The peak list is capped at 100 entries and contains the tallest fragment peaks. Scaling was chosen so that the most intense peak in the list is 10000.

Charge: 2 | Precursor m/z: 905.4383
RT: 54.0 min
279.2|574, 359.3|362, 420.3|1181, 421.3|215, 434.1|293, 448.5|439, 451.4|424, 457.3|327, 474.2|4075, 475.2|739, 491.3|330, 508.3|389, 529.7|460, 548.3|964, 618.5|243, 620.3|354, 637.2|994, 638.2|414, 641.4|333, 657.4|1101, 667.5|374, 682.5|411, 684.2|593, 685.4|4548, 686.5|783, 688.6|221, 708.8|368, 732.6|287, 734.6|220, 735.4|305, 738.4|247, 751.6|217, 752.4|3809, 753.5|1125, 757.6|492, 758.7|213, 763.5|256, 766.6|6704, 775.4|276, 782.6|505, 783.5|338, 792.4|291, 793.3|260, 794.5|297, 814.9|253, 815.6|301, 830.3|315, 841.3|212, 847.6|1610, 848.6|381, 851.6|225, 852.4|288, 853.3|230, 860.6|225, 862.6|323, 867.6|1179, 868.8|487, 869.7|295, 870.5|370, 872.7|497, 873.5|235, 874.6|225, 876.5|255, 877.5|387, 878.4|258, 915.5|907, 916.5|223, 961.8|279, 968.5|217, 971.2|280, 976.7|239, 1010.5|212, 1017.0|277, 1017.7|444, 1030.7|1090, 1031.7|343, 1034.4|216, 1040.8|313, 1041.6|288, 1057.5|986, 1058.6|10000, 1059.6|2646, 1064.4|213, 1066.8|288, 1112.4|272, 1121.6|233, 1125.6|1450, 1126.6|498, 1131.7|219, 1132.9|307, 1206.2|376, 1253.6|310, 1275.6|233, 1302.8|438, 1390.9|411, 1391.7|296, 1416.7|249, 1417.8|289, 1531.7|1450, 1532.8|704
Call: [iTRAQ8plex]-DAGHPLYPFNDPY
Match confidence: 99%
Cleavages seen: 9 of 12
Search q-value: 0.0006
Stretches of unproven order: P5-L6, P8-F9, P12-Y13
Ion assignments:
mz,ion
279.2,y2
420.3,b1
421.3,b1 iso1
491.3,b2
508.3,y4
548.3,b3
637.2,y5-H2O
657.4,a4
667.5,b4-H2O
685.4,b4
686.5,b4 iso1
735.4,y6-NH3
752.4,y6
753.5,y6 iso1
766.6,b11^2
867.6,a6
877.5,b6-H2O
878.4,b6-H2O iso1
915.5,y7
916.5,y7 iso1
1010.5,y8-H2O
1030.7,a7
1058.6,b7
1059.6,b7 iso1
1125.6,y9
1126.6,y9 iso1
1302.8,b9
1416.7,b10
1531.7,b11
1532.8,b11 iso1

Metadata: Sampled organism(s): Rattus rattus. Digestion: trypsin. Acquired on LTQ Orbitrap Velos with CID. Fragment m/z values are accurate only to about 0.5.